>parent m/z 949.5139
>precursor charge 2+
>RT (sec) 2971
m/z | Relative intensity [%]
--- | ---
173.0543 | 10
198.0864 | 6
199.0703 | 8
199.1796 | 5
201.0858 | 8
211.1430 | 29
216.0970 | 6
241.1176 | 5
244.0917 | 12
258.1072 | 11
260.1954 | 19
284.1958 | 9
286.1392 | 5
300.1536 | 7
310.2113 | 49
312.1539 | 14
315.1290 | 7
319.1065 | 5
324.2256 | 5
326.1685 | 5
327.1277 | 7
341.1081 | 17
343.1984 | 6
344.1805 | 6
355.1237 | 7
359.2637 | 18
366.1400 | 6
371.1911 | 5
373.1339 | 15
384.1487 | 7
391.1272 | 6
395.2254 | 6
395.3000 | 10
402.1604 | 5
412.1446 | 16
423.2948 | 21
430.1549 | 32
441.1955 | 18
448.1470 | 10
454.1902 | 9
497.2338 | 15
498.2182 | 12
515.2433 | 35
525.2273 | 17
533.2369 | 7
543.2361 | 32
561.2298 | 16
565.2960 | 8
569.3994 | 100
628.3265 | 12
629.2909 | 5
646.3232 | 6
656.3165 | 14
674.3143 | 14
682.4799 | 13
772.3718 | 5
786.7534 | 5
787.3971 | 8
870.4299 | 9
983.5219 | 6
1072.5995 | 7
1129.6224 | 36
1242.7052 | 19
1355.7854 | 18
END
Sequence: N[Deamidated]GAEGIILGC[Carbamidomethyl]TEIPLVIK
Estimated confidence: 99%
Other contenders: -
Modifications: deamidation on N1 and carbamidomethylation on C10; Elemental formula: C84H144N20O27S; Theoretical neutral mass: 1897.0231 Da; Mass error: -5.2 ppm; Bond coverage: 12 of 17; Source protein: Aspartate racemase (Fjoh_2497, A5FH02); Observed mass: 1897.013 Da
Identified fragments:
173.0543,b2
201.0858,AE internal
211.1430,IP internal
216.0970,a3
244.0917,b3
258.1072,GAE internal
260.1954,y2
284.1958,GII internal
300.1536,EGI internal
310.2113,PLV internal
315.1290,GAEG internal
319.1065,GC[Carbamidomethyl]T internal
324.2256,IPL internal
326.1685,TEI-H2O internal
344.1805,TEI internal
355.1237,b4-H2O
359.2637,y3
371.1911,AEGI internal
373.1339,b4
391.1272,C[Carbamidomethyl]TE internal
402.1604,a5
412.1446,b5-H2O
423.2948,IPLV internal
430.1549,b5
448.1470,GC[Carbamidomethyl]TE internal
515.2433,a6
525.2273,b6-H2O
543.2361,b6
569.3994,y5
628.3265,a7
656.3165,b7
682.4799,y6
1072.5995,y9
1129.6224,y10
1242.7052,y11
1355.7854,y12

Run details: The sample under study is from Flavobacterium johnsoniae UW101. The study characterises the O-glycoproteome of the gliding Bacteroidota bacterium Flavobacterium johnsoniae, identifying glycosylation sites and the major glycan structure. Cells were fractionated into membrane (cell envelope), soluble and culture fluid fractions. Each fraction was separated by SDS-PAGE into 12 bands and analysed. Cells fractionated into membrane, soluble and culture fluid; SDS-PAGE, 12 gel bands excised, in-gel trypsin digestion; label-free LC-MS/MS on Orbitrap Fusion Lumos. Sample details: strain: UW101; material: soluble fraction; extract: SDS-PAGE gel bands, trypsin digest. The proteins had been digested by trypsin. These spectra were measured on Orbitrap Fusion Lumos.